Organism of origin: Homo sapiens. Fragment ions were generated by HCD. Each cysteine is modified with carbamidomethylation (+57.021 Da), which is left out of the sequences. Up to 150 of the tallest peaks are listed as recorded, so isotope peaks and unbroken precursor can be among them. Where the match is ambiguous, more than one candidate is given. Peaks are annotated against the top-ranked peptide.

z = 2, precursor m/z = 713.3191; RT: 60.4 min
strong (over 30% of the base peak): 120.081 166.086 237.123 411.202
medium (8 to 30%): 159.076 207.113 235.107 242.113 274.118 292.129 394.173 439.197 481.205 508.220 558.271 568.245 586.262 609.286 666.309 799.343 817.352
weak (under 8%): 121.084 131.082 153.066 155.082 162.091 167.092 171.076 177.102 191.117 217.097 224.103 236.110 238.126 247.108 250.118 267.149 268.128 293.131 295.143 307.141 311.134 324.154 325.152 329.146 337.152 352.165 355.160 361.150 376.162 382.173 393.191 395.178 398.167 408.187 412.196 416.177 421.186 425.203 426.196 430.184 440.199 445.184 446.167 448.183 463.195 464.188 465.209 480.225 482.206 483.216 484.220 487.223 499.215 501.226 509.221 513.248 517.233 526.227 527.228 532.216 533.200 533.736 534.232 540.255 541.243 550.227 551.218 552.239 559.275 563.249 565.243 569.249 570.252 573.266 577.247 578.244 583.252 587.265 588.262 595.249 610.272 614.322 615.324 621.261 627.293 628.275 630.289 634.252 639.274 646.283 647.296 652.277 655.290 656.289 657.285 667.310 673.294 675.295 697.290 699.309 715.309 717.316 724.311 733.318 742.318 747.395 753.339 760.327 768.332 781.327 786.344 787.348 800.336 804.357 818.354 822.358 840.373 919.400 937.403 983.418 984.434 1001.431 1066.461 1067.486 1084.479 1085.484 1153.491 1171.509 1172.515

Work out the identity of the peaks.
imm(F)	120.081
y1+	166.086
y2+	237.123
a4+	411.202
b3+	292.129
b2+	235.107
b3-H2O+	274.118
b4+	439.197
b5+	586.262
a2+	207.113
a5+	558.271
y6+	609.286
int(SA)	159.076
int(SGP)	242.113
b8+	817.352
y7+	666.309
b8-H2O+	799.343
int(SA-CO)	131.082
imm(F) M+1	121.084
b10-H2O+	983.418
b12-H2O+	1171.509
b6-H2O+	655.290
b4-H2O+	421.186
y1+ M+1	167.092
b7-H2O+	742.318
b4+ M+1	440.199
b3+ M+1	293.131
b5+ M+1	587.265
b2-H2O+	217.097
int(SGP-H2O)	224.103
a5+ M+1	559.275
b6+	673.294
b8+ M+1	818.354
y9+	840.373
int(SSGP)	329.146
y3+	324.154
b10+	1001.431
int(FF)	295.143
b7+	760.327
int(FF-CO)	267.149
int(GFF)	352.165
y2+ M+1	238.126
y8+	753.339
int(FFS)	382.173
y7+ M+1	667.310
b2+ M+1	236.110
y4+	425.203
b12-H2O+ M+1	1172.515
y9-H2O+	822.358
b11-H2O+	1084.479
b11-H2O+ M+1	1085.484
b6-H2O+ M+1	656.289
int(GP)	155.082

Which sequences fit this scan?
FSGFFSSGPSTSAF (confidence 0.99)